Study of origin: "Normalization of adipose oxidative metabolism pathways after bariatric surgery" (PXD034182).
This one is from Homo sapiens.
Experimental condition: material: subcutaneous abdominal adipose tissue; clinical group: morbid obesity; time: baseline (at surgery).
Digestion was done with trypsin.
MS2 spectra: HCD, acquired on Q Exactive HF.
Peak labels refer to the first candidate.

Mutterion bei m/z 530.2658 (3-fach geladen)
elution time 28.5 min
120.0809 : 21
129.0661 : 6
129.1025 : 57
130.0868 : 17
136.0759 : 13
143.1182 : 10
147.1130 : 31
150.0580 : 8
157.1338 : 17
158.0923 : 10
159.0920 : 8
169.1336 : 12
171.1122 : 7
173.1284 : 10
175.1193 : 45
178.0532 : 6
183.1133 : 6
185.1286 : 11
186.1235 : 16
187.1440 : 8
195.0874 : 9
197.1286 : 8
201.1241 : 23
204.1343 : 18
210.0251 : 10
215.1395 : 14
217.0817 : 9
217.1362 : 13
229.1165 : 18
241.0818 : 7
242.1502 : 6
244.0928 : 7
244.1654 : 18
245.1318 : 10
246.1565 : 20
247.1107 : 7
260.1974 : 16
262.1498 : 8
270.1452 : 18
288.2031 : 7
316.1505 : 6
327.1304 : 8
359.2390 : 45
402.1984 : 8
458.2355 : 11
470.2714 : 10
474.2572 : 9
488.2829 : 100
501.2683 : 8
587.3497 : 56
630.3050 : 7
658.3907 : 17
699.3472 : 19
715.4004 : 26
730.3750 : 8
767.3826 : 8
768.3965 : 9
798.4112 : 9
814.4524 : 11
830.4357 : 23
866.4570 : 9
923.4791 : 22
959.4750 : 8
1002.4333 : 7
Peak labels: y1 (175.1193), y2 (246.1565), y3 (359.2390), y4 (488.2829), y5 (587.3497), y6 (658.3907), y7 (715.4004), y8 (830.4357), y9 (959.4750), b2 (186.1235), b4 (402.1984), b5 (501.2683), b6 (630.3050), b10 (1002.4333), y1-17 (158.0923), y4-18 (470.2714), internal GA (129.0661), internal AV-28 (143.1182), internal IA-28 (157.1338), internal AV (171.1122), internal IA (185.1286), internal EV-28 (201.1241), internal SE (217.0817), internal EV (229.1165), internal N[+0.9840]GA (244.0928), internal SEV (316.1505)
Potential peptides:
- GKSEVEEN[+0.9840]GAVEIAR 99%
Modified residues: deamidation on N8
Chemical formula: C65H109N19O27
Matched intensity: 52%
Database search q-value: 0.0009
Protein's organism: Homo sapiens
Neutral mass: 1587.776 Da
Residues whose order the peaks leave open: G1-K2, S3-E4